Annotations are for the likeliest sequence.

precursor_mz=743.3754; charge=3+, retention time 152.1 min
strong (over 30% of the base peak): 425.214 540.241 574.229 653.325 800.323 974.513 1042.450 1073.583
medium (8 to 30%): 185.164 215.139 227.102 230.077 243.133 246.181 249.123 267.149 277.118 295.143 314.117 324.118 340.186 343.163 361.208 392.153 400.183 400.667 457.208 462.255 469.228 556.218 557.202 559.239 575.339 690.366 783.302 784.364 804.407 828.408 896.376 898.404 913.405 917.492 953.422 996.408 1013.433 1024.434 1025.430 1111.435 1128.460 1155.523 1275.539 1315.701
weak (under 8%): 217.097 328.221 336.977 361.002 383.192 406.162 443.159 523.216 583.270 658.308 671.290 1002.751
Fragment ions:
- 246.181: y2+ +VK
- 361.208: y3+ +D
- 462.255: y4+ +T
- 575.339: y5+ +L
- 690.366: y6+ +D
- 804.407: y7+ +N
- 917.492: y8+ +I
- 974.513: y9+ +G
- 1073.583: y10+ +V
- 1315.701: y12+ +EI
- 574.229: b5+
- 800.323: b7+ +PE
- 913.405: b8+ +I
- 1042.450: b9+ +E
- 1155.523: b10+ +I
- 314.117: b3-NH3+
- 443.159: b4-NH3+
- 556.218: b5-H2O+
- 557.202: b5-NH3+
- 783.302: b7-NH3+
- 896.376: b8-NH3+
- 1024.434: b9-H2O+
- 1025.430: b9-NH3+
- 215.139: int. LT
- 227.102: int. PE
- 230.077: int. ND
- 243.133: int. EI
- 340.186: int. PEI
- 343.163: int. IND
- 400.183: int. GIND
- 469.228: int. PEIE
Peptide candidates:
  QAMENPEIEIVGINDLTDVK (99%)
Mods: none; Bond coverage: 13 of 19; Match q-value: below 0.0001; Protein: Glyceraldehyde-3-phosphate dehydrogenase (gapA, Q8KCE2); Location: 21-40; Taxon: Chlorobaculum tepidum; Stretches of unproven order: Q1-N5, P6-E7, V19-K20

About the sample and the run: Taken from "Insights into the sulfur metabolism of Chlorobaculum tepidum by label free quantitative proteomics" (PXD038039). Sample from Chlorobaculum tepidum TLS. Proteins were cut into peptides with trypsin. These are HCD spectra.